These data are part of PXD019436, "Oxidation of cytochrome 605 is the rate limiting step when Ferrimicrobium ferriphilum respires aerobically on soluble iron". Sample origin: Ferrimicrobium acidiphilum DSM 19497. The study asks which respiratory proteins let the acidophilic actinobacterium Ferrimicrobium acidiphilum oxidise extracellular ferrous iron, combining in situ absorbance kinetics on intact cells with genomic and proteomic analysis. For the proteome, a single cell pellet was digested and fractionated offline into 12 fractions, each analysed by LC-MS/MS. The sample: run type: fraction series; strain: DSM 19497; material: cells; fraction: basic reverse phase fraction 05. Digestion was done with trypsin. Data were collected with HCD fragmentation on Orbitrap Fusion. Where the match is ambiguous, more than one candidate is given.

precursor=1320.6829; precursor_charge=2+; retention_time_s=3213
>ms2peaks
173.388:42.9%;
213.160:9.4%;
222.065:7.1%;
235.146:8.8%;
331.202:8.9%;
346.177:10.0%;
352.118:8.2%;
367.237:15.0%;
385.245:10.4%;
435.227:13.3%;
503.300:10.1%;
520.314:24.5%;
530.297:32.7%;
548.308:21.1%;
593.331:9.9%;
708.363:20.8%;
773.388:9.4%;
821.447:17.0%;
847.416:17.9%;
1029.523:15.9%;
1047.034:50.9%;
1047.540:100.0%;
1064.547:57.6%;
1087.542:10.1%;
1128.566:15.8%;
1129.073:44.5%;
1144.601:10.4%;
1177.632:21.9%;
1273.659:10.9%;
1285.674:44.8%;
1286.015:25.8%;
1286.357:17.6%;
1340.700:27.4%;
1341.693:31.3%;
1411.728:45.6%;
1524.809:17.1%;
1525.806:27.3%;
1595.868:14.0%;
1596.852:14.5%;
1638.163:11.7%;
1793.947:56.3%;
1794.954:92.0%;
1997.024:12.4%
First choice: VLATYPSDPTALAYLGWIDFN(deam)LAK (highly likely)
PTMs: deamidation on N21
Formula: C126H186N26O36
Intensity explained: 69%
Protein: Cytochrome c-type biogenesis protein (ccmH, A0A0D8FSW8)
Position in protein: 275-298
Organism: Ferrimicrobium acidiphilum
Peak labels: [(213.160, "b2"), (367.237, "b4-H2O"), (385.245, "b4"), (520.314, "a5"), (530.297, "b5-H2O"), (548.308, "b5"), (593.331, "y5"), (708.363, "y6"), (821.447, "y7"), (847.416, "b8"), (1047.034, "y19^2"), (1047.540, "y19^2 13C"), (1064.547, "y9"), (1128.566, "y20^2"), (1177.632, "y10"), (1340.700, "y11"), (1341.693, "y11 13C"), (1411.728, "y12"), (1524.809, "y13"), (1525.806, "y13 13C"), (1595.868, "y14"), (1793.947, "y16"), (1794.954, "y16 13C")]